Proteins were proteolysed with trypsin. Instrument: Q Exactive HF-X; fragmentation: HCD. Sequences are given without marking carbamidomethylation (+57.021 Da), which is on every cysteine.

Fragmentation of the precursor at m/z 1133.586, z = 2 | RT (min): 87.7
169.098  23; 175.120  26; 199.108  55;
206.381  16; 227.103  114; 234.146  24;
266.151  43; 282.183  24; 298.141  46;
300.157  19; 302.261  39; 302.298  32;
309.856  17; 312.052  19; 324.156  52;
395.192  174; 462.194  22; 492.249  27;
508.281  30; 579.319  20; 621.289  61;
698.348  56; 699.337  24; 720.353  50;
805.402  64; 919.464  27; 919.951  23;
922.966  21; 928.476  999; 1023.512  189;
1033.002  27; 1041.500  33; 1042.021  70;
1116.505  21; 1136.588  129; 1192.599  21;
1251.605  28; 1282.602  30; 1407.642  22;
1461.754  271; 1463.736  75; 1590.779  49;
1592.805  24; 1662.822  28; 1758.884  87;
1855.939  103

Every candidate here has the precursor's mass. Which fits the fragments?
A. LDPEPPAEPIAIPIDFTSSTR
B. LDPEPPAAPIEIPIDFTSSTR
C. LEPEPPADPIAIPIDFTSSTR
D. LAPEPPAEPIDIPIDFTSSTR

D, namely LAPEPPAEPIDIPIDFTSSTR.

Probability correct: 99%
Marked peaks:
175.120  y1
698.348  y6
1023.512  y9
1136.588  y10
1251.605  y11
1461.754  y13
1590.779  y14
1758.884  y16
1855.939  y17
928.476  y17²⁺
282.183  b3
508.281  b5
805.402  b8
919.464  y17-H2O²⁺
919.951  y17-NH3²⁺
1033.002  y19-NH3²⁺
169.098  int AP
199.108  int PE-CO
227.103  int PE
266.151  int PPA
298.141  int APE
324.156  int PEP
395.192  int APEP
621.289  int PEPPAE